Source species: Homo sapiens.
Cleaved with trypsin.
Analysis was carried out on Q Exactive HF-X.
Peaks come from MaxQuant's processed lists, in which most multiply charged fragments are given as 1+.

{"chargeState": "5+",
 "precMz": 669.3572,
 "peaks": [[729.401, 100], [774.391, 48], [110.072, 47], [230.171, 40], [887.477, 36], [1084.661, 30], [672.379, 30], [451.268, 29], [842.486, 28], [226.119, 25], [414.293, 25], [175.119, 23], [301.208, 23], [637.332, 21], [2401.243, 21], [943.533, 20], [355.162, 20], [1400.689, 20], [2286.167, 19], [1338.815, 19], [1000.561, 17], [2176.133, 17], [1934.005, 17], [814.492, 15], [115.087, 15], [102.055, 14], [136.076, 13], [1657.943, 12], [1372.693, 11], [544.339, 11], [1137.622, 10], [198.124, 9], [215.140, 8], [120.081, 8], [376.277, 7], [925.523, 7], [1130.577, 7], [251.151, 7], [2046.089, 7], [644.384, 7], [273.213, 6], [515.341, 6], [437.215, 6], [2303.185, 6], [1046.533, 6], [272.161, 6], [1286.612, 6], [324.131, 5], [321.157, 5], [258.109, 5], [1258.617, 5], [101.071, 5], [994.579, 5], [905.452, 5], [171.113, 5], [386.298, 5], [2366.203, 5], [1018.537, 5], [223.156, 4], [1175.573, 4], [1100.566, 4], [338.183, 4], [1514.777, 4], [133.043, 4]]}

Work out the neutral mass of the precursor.
Subtract 1.00728 from the m/z and multiply the result by 5: 3341.750 Da.

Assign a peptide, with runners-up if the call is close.
(tmt)-ALEEGLTPQEIC(cam)DK(tmt)YHIIHADIYR
Confidence: confident

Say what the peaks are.
175.119 → y1
338.183 → y2
451.268 → y3
637.332 → y5
774.391 → y6
887.477 → y7
1000.561 → y8
1137.622 → y9
1657.943 → y11
2046.089 → y14
2303.185 → y16
301.208 → b1
414.293 → b2
672.379 → b4
729.401 → b5
842.486 → b6
943.533 → b7
321.157 → y2-NH3
2286.167 → y16-NH3
925.523 → b7-H2O
273.213 → a1
386.298 → a2
515.341 → a3
644.384 → a4
814.492 → a6
171.113 → int GL
198.124 → int PQ-CO
215.140 → int LT
223.156 → int HI-CO
226.119 → int PQ
251.151 → int HI
258.109 → int QE
272.161 → int GLT
324.131 → int HAD
355.162 → int PQE
437.215 → int IHAD
101.071 → imm Q
102.055 → imm E
110.072 → imm H
133.043 → imm C(cam)
136.076 → imm Y
230.171 → intact tag

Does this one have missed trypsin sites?
No cut occurred after K14, so the count is 1.